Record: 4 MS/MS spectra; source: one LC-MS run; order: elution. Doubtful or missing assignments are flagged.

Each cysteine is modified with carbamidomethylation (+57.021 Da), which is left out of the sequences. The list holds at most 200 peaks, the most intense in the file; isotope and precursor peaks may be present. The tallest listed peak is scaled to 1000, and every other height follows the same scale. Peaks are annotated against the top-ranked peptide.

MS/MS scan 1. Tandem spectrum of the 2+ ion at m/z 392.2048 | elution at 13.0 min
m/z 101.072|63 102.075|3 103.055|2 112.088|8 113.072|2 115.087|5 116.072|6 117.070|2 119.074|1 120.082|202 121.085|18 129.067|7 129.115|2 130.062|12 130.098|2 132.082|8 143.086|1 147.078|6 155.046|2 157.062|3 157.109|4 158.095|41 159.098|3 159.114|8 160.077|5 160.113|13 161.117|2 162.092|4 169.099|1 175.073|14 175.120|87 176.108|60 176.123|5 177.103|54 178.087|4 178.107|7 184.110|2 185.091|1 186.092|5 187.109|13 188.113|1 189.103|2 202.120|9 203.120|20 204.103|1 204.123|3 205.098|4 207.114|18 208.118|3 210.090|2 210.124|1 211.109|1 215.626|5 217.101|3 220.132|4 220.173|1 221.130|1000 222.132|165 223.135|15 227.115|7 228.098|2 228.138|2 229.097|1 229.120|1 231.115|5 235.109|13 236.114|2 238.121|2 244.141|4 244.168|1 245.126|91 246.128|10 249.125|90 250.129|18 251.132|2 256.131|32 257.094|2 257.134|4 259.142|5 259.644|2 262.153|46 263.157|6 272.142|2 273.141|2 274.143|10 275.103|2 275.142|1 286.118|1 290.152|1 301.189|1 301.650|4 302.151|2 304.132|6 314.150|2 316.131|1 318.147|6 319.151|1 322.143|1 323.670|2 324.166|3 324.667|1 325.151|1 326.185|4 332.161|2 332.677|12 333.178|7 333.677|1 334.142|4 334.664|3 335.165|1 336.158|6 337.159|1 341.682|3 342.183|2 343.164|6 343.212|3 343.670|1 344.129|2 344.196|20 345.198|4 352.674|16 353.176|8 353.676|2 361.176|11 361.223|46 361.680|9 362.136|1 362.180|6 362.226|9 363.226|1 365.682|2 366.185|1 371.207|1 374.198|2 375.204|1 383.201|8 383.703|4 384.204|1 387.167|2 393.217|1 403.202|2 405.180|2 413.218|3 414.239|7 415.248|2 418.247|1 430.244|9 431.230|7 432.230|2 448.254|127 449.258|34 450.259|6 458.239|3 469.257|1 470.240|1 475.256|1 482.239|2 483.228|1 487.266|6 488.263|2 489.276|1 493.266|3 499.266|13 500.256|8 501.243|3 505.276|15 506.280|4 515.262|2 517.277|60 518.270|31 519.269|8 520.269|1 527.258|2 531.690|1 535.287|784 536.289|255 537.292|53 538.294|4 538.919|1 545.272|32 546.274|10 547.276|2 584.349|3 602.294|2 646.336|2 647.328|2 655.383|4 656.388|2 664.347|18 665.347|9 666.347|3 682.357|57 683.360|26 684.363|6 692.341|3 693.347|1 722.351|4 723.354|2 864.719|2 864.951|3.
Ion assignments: y1 +R at 175.120; y2 +S at 262.153; y3 +V at 361.223; y4 +S at 448.254; y5 +S at 535.287; y6 +F at 682.357; y6++ at 341.682; b2 +TF at 249.125; b3 +S at 336.158; y1-H2O at 157.109; y1-NH3 at 158.095; y2-H2O at 244.141; y2-NH3 at 245.126; y3-H2O at 343.212; y3-NH3 at 344.196; y4-H2O at 430.244; y4-NH3 at 431.230; y4-H2O++ at 215.626; y5-H2O at 517.277; y5-H2O++ at 259.142; y6-H2O at 664.347; y6-H2O++ at 332.677; b2-H2O at 231.115; b3-H2O at 318.147; b4-H2O at 405.180; a2 at 221.130; precursor-H2O++ at 383.201; int. SS-CO at 147.078; int. SS-H2O at 157.062; int. SV-CO at 159.114; int. SV-H2O at 169.099; int. SS at 175.073; int. SV at 187.109; int. FS-CO at 207.114; int. FS at 235.109; int. SSV-H2O at 256.131; int. SSV at 274.143; int. FSS-H2O at 304.132; int. FSS at 322.143; int. SSVS at 361.176; R-NH3 immonium at 112.088; F immonium at 120.082; R immonium at 129.115; F immonium isotope at 121.085; y1-NH3 isotope at 159.098; y1 isotope at 176.123; int. SV isotope at 188.113; int. FS-CO isotope at 208.118; a2 isotope at 222.132; a2 2nd isotope at 223.135; int. FS isotope at 236.114; y2-NH3 isotope at 246.128; b2 isotope at 250.129; b2 2nd isotope at 251.132; int. SSV-H2O isotope at 257.134; y5-H2O++ isotope at 259.644; y2 isotope at 263.157; b3-H2O isotope at 319.151; y6-H2O++ isotope at 333.178; y6-H2O++ 2nd isotope at 333.677; b3 isotope at 337.159; y6++ isotope at 342.183; y3-NH3 isotope at 345.198; precursor-H2O++ isotope at 383.703; precursor-H2O++ 2nd isotope at 384.204; y4-NH3 isotope at 432.230; y4 isotope at 449.258; y4 2nd isotope at 450.259; y5 isotope at 536.289; y5 2nd isotope at 537.292; y5 3rd isotope at 538.294; y6-H2O isotope at 665.347; y6-H2O 2nd isotope at 666.347; y6 isotope at 683.360; y6 2nd isotope at 684.363
Proposed sequence: TFSSVSR
ID confidence: very strong
Chemical formula: C33H54N10O12
Precursor error: +3.5 ppm
Backbone bonds with an ion: 6 of 6
Protein: Lipopolysaccharide-responsive and beige-like anchor protein (Lrba, Q9ESE1)

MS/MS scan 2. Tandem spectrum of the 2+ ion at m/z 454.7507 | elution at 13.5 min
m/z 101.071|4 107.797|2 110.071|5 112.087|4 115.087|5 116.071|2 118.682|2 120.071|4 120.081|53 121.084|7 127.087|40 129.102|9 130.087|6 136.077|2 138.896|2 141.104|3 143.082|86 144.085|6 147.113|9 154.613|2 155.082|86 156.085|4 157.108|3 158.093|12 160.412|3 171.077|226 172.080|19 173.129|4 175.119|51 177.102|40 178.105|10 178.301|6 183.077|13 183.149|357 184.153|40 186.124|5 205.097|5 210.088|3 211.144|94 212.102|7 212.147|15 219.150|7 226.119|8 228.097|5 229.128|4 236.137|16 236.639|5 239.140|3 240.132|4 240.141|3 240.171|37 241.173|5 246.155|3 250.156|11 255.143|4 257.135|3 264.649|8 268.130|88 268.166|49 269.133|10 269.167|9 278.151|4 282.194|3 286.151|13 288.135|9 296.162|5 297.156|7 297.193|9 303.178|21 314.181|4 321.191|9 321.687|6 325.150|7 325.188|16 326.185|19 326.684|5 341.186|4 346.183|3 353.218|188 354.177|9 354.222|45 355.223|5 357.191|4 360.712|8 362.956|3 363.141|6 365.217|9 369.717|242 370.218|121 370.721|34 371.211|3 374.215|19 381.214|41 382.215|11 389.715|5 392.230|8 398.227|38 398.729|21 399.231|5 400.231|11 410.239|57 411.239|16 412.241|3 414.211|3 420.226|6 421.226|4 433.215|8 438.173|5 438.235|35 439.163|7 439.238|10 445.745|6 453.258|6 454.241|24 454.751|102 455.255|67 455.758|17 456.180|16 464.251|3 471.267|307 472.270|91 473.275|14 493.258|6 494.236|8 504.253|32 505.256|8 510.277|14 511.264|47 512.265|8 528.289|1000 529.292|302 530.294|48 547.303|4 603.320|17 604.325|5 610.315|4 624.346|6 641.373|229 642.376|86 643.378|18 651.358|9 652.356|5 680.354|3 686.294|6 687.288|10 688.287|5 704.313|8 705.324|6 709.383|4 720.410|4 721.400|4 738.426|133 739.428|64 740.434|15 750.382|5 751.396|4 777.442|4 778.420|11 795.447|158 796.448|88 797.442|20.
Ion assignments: y1 +R at 175.119; y2 +A at 246.155; y5 +GAP at 471.267; y5++ at 236.137; y6 +G at 528.289; y6++ at 264.649; y7 +L at 641.373; y7++ at 321.191; b3 +[Acetyl]-PGA at 268.130; b4 +L at 381.214; b5 +G at 438.235; y1-H2O at 157.108; y1-NH3 at 158.093; y2-NH3 at 229.128; y3-NH3 at 326.185; y6-NH3 at 511.264; y7-NH3 at 624.346; b5-H2O at 420.226; a3 at 240.132; a4 at 353.218; a5 at 410.239; precursor-H2O++ at 445.745; precursor++ at 454.751; int. GAP at 226.119; int. GAPA at 297.156; R-NH3 immonium at 112.087; y5++ isotope at 236.639; b3 isotope at 269.133; a4 isotope at 354.222; a4 2nd isotope at 355.223; b4 isotope at 382.215; a5 isotope at 411.239; a5 2nd isotope at 412.241; b5 isotope at 439.238; precursor++ isotope at 455.255; precursor++ 2nd isotope at 455.758; y5 isotope at 472.270; y5 2nd isotope at 473.275; y6-NH3 isotope at 512.265; y6 isotope at 529.292; y6 2nd isotope at 530.294; y7 isotope at 642.376; y7 2nd isotope at 643.378
Proposed sequence: [Acetyl]-PGALGGAPAR
ID confidence: strong
Chemical formula: C39H65N13O12
Precursor error: -0.8 ppm
Backbone bonds with an ion: 5 of 9
Protein: Transcriptional activator Myb (Myb, Q61421)

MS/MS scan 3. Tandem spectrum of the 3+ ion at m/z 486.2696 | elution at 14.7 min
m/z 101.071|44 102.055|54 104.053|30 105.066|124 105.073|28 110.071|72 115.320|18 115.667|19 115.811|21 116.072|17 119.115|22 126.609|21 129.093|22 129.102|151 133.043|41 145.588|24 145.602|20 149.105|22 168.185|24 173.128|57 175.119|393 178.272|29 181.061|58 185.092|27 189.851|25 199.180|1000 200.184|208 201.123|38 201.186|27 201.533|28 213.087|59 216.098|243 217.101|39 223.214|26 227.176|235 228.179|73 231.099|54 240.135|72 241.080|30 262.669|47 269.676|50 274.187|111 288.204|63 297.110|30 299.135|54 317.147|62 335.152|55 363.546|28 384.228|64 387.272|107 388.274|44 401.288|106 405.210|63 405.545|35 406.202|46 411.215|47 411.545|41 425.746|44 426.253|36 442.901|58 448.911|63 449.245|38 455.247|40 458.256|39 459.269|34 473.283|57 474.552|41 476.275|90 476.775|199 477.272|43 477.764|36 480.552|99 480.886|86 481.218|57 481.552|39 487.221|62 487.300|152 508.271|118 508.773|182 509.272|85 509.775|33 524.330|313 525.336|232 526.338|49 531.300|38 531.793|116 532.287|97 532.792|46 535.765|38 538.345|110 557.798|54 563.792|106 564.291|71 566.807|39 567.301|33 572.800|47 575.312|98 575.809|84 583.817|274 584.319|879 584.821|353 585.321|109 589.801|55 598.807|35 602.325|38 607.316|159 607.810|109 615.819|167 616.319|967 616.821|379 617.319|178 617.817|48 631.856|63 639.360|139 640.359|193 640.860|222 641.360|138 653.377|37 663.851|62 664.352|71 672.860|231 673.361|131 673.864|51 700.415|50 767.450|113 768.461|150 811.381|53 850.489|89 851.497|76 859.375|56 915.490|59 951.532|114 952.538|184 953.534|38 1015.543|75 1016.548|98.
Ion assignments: y1 +R at 175.119; y2 +V at 274.187; y3 +L at 387.272; y4 +H at 524.330; y4++ at 262.669; y5 +D at 639.360; y6 +K at 767.450; y6++ at 384.228; y8 +TM[Oxidation] at 1015.543; y8++ at 508.271; y10++ +SQ at 615.819; b2 +LL at 227.176; b9++ at 535.765; y7-CH4SO at 850.489; y8-CH4SO at 951.532; y8-CH4SO++ at 476.275; y9-NH3++ at 563.792; y10-CH4SO++ at 583.817; y11-NH3++ at 663.851; a2 at 199.180; int. SQT-H2O at 299.135; int. SQT at 317.147; Q immonium at 101.071; M immonium at 104.053; H immonium at 110.071; a2 isotope at 200.184; a2 2nd isotope at 201.186; b2 isotope at 228.179; y3 isotope at 388.274; y9-NH3++ isotope at 564.291; y11-NH3++ isotope at 664.352; y7-CH4SO isotope at 851.497
Proposed sequence: LLSQTM[Oxidation]KDHLVR
ID confidence: very strong
Chemical formula: C62H109N19O19S
Precursor error: +0.1 ppm
Backbone bonds with an ion: 8 of 11
Protein: Lipopolysaccharide-responsive and beige-like anchor protein (Lrba, Q9ESE1)

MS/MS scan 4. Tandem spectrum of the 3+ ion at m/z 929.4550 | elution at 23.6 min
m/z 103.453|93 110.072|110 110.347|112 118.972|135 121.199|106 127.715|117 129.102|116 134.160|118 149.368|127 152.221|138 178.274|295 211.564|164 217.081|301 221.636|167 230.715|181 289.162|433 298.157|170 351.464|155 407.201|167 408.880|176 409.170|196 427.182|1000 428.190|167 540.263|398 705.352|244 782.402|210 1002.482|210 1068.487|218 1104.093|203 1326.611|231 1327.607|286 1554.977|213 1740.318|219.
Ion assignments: y2 +NR at 289.162; y6 at 705.352; y11 at 1326.611; b4 at 427.182; b5 +L at 540.263; b4-H2O at 409.170; H immonium at 110.072; b4 isotope at 428.190; y11 isotope at 1327.607
Proposed sequence: [Gln->pyro-Glu]-QVTDLLDQSIQVHSQCFVITSDNR
ID confidence: weak

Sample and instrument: The origin of the sample is Mus musculus. Sample conditions: strain: HEK293T; extract: trypsin digest. The protein sample was treated with trypsin for digestion. Instrument | Orbitrap Fusion Lumos.